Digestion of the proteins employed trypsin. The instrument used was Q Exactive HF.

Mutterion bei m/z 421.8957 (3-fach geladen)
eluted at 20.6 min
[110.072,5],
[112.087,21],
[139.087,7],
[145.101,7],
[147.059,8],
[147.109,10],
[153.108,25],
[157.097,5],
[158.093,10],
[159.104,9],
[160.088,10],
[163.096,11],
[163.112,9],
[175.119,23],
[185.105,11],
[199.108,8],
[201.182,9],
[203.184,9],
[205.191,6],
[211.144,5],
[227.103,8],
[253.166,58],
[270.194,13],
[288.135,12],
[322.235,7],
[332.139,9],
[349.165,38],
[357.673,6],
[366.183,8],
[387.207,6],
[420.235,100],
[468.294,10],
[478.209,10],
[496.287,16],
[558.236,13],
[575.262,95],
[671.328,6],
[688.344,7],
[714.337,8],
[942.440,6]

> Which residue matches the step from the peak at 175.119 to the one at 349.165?
The peaks are 174.046 apart, matching cysteine (C) with propionamide with residue mass 174.046.

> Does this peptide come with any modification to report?
Yes (an iTRAQ 8-plex tag on the N-terminus and propionamide on C6).

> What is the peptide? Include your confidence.
(+304.21)-DIRPEC(+71.04)R
ID confidence: probable

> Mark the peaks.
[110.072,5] unknown,
[112.087,21] immonium R-17,
[139.087,7] unknown,
[145.101,7] unknown,
[147.059,8] unknown,
[147.109,10] unknown,
[153.108,25] unknown,
[157.097,5] unknown,
[158.093,10] y1-17,
[159.104,9] unknown,
[160.088,10] unknown,
[163.096,11] unknown,
[163.112,9] unknown,
[175.119,23] y1,
[185.105,11] unknown,
[199.108,8] int. PE-28,
[201.182,9] unknown,
[203.184,9] unknown,
[205.191,6] unknown,
[211.144,5] unknown,
[227.103,8] int. PE,
[253.166,58] unknown,
[270.194,13] int. IR,
[288.135,12] y4^2,
[322.235,7] unknown,
[332.139,9] y2-17,
[349.165,38] y2,
[357.673,6] y5-17^2,
[366.183,8] y5^2,
[387.207,6] unknown,
[420.235,100] b1,
[468.294,10] unknown,
[478.209,10] y3,
[496.287,16] int. IRPE,
[558.236,13] y4-17,
[575.262,95] y4,
[671.328,6] unknown,
[688.344,7] unknown,
[714.337,8] y5-17,
[942.440,6] unknown

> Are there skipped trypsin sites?
It has none.

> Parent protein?
Nuclear factor 1 (A0A8C2QV45), residues 119 to 125 (other genes whose proteins hold it: 10).